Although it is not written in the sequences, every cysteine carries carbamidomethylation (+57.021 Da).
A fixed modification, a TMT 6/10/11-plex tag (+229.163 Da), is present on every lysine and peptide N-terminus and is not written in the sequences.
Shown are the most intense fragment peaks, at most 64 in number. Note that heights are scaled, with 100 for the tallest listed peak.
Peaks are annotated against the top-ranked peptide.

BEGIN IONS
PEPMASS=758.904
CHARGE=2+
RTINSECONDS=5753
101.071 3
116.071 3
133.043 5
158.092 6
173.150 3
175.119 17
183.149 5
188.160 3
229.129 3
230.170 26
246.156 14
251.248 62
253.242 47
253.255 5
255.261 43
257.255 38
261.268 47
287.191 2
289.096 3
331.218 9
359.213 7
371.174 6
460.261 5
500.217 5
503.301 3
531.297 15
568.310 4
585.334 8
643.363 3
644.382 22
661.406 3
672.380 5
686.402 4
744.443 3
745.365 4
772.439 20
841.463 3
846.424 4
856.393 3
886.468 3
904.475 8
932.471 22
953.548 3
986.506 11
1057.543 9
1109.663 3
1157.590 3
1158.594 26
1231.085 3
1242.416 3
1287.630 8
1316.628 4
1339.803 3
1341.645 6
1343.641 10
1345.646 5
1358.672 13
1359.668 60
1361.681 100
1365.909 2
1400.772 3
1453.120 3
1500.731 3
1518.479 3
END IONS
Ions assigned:
  175.119 y1 +R
  246.156 y2 +A
  585.334 y5 +PLE
  745.365 y6 +C
  986.506 y8 +LQ
  1057.543 y9 +A
  1158.594 y10 +T
  359.213 b1 +E
  460.261 b2 +T
  531.297 b3 +A
  644.382 b4 +L
  772.439 b5 +Q
  932.471 b6 +C
  158.092 y1-NH3
  229.129 y2-NH3
  568.310 y5-NH3
  856.393 y7-NH3
  331.218 a1
  503.301 a3
  744.443 a5
  904.475 a6
  371.174 internal-CPL
  500.217 internal-CPLE
  101.071 imm Q
  133.043 imm C(cam)
  230.170 intact tag
Matches:
  ETALQCPLEAR - confident, 99%
Mods: only the fixed ones; Elemental formula: C61[13C]4H110N17[15N]O21S; Calculated monoisotopic mass: 1515.7918 Da; Explained intensity: 33%; Protein's organism: Mytilus galloprovincialis; Stretches of unproven order: P7-E9

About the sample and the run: The sample under study is from Mytilus galloprovincialis. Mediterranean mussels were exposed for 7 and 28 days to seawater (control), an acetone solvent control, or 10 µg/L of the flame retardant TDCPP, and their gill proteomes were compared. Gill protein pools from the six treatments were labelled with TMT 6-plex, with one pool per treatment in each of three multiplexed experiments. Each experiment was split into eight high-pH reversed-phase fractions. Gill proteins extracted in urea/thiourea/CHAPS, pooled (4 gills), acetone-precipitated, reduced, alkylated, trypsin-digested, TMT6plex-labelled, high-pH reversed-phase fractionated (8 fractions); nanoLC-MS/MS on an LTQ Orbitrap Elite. The sample: run type: fraction series; material: gills; mixed conditions: control, solvent control (acetone) and TDCPP 10 µg/L at 7 and 28 days; extract: high pH reversed-phase peptide fraction; fraction: fraction 3. Protein digestion was performed with trypsin. Instrument of acquisition: LTQ Orbitrap Elite.